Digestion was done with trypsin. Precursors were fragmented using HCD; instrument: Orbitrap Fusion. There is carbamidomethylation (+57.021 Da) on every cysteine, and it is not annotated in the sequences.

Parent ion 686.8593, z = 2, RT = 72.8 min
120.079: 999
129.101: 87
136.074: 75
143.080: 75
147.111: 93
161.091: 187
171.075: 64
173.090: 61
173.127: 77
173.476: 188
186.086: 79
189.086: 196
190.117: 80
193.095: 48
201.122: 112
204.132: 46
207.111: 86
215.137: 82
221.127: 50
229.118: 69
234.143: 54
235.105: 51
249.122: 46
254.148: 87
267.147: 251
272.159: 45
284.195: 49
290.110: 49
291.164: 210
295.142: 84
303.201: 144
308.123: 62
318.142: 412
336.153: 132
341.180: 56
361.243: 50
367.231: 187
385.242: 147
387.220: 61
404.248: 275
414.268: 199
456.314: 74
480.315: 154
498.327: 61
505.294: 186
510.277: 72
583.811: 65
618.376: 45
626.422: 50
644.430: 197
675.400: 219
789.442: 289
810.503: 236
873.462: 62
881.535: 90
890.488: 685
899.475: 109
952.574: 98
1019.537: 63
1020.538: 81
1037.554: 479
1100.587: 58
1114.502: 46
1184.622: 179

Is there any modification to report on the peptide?
No modifications to list.

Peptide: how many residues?
The peptide is 13 residues long.

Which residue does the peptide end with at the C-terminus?
Lysine, K.

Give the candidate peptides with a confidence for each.
TSFFTNGLTIGSK (high)

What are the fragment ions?
120.079 [imm F], 129.101 [y(1)-H2O], 147.111 [y(1)], 161.091 [a(2)], 171.075 [b(2)-H2O], 189.086 [b(2)], 207.111 [int(SF-CO)], 215.137 [int(LT)], 221.127 [int(FT-CO)], 234.143 [y(2)], 235.105 [int(SF)], 249.122 [int(FT)], 254.148 [int(GLT-H2O)], 267.147 [int(FF-CO)], 272.159 [int(GLT)], 291.164 [y(3)], 295.142 [int(FF)], 318.142 [b(3)-H2O], 336.153 [b(3)], 385.242 [int(GLTI)], 387.220 [y(4)-NH3], 404.248 [y(4)], 505.294 [y(5)], 510.277 [y(10)-H2O++], 583.811 [y(11)-H2O++], 618.376 [y(6)], 675.400 [y(7)], 789.442 [y(8)], 873.462 [y(9)-NH3], 890.488 [y(9)], 1019.537 [y(10)-H2O], 1020.538 [y(10)-NH3], 1037.554 [y(10)], 1184.622 [y(11)]